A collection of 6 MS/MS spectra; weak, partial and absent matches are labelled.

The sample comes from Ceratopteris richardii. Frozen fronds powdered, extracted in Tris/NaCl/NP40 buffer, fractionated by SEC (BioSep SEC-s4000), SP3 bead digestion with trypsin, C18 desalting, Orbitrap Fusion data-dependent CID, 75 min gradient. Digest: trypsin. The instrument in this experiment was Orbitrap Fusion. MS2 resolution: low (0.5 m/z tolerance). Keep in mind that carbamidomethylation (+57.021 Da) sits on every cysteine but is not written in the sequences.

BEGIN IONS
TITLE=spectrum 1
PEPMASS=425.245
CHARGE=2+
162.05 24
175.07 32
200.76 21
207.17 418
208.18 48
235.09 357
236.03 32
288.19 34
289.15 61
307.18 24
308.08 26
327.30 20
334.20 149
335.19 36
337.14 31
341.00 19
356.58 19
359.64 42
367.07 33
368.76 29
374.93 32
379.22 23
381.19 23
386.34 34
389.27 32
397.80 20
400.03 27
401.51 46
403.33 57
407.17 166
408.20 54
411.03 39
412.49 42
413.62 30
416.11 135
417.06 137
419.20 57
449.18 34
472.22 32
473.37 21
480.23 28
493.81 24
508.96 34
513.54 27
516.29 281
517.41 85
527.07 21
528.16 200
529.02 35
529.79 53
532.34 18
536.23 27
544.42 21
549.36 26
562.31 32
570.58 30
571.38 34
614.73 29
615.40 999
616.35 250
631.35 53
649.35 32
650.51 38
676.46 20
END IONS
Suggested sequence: SFVDILR, favoured
Ion assignments: {"175.07": "y1", "288.19": "y2", "516.29": "y4", "615.40": "y5", "235.09": "b2", "334.20": "b3", "449.18": "b4", "562.31": "b5", "207.17": "a2", "416.11": "precursor-H2O^2+", "417.06": "precursor-NH3^2+", "517.41": "y4 isotope", "616.35": "y5 isotope"}

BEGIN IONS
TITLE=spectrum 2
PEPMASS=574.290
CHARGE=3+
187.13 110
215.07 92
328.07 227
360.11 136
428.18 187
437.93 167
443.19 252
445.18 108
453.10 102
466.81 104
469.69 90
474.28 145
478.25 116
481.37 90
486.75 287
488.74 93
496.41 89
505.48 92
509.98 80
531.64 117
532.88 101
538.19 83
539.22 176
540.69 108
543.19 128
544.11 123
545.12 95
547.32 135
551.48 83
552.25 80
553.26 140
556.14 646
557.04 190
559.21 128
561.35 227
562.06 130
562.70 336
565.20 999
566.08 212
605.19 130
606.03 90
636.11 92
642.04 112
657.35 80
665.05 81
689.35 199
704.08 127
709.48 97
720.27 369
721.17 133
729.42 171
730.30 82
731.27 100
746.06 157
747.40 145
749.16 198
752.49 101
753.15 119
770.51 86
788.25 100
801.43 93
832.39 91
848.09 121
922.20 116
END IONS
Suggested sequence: unknown

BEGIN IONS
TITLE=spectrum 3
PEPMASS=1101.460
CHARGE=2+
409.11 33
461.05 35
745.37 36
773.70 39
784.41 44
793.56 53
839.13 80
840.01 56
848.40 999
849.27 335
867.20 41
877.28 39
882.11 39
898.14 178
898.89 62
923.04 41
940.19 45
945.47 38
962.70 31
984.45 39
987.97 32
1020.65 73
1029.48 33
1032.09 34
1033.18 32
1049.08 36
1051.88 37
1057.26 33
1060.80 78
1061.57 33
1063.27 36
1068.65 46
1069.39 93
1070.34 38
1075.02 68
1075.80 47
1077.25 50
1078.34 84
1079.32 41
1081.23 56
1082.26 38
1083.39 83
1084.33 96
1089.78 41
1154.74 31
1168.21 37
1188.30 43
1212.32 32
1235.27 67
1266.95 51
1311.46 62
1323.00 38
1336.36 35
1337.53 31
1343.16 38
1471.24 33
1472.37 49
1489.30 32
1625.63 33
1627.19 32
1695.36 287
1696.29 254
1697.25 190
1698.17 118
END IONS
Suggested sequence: unidentified

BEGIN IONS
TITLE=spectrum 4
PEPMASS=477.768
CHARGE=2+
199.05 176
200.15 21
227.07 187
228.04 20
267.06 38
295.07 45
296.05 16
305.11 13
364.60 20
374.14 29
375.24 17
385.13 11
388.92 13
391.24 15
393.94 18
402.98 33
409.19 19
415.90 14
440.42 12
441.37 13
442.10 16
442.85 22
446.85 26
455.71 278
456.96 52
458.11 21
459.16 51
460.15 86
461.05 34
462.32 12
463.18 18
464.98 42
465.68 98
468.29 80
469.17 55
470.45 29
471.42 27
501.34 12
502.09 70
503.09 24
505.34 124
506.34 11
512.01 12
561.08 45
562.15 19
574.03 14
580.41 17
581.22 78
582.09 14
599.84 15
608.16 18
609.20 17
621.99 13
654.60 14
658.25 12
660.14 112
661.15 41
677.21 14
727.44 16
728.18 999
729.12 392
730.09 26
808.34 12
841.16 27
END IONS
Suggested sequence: LIFFEGTK, uncertain
Ion assignments: {"581.22": "y5", "728.18": "y6", "364.60": "y6^2+", "227.07": "b2", "374.14": "b3", "199.05": "a2", "582.09": "y5 isotope", "729.12": "y6 isotope"}

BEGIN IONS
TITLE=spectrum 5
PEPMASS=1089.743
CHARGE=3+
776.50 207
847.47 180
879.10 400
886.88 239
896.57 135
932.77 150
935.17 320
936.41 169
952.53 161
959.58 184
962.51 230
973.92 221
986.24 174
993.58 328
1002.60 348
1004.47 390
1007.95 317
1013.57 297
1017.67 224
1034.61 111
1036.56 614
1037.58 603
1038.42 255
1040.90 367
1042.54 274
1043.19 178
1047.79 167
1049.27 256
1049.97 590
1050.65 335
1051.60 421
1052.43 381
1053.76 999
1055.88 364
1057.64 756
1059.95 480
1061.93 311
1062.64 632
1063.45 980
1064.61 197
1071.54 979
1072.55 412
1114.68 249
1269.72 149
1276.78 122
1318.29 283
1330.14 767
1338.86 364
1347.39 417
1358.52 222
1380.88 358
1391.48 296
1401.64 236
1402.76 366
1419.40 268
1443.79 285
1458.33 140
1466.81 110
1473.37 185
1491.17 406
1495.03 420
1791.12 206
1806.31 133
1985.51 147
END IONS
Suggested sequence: unassigned

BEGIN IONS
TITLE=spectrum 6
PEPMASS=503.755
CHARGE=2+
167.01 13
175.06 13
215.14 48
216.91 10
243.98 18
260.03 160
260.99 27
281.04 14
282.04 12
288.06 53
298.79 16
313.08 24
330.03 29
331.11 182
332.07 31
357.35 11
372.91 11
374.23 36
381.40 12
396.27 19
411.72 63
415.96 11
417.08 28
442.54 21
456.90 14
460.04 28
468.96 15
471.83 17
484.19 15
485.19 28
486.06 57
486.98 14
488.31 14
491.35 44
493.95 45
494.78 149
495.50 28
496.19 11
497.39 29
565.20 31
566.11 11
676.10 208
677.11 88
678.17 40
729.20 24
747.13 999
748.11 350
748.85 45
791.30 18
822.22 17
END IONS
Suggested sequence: MKPGFDPSK, outside chance
Ion assignments: {"331.11": "y3", "747.13": "y7", "374.23": "y7^2+", "260.03": "b2", "676.10": "b6", "313.08": "y3-H2O", "729.20": "y7-H2O", "494.78": "precursor-H2O^2+", "677.11": "b6 isotope", "748.11": "y7 isotope"}